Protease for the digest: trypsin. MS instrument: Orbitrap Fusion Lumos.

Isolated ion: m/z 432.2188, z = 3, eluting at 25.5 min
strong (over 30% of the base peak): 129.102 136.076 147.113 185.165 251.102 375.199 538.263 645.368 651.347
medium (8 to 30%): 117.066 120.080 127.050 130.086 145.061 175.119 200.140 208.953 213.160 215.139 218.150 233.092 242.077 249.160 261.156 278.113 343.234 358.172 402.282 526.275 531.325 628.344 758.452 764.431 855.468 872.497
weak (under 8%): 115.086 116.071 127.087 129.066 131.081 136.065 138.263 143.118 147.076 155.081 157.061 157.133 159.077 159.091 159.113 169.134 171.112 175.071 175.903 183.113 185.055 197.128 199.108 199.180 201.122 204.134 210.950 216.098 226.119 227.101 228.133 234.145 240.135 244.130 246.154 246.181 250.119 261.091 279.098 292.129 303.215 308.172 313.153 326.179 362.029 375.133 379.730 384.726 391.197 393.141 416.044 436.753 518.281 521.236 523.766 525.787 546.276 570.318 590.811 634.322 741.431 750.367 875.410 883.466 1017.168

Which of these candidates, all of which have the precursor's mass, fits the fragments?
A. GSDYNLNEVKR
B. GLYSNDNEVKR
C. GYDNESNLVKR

A (GSDYNLNEVKR). Count the b and y ions that match: 11 for A, 6 for B and 3 for C.

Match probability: 0.99
Assignments: y1 at 175.119, y2 at 303.215, y3 at 402.282, y4 at 531.325, y5 at 645.368, y6 at 758.452, y6 2+ at 379.730, y7 at 872.497, y7 2+ at 436.753, y8 2+ at 518.281, b2 at 145.061, y5-NH3 at 628.344, y6-NH3 at 741.431, y7-NH3 at 855.468, b2-H2O at 127.050, b3-H2O at 242.077, a2 at 117.066, internal-YNL at 391.197, internal-DYN at 393.141, Y immonium at 136.076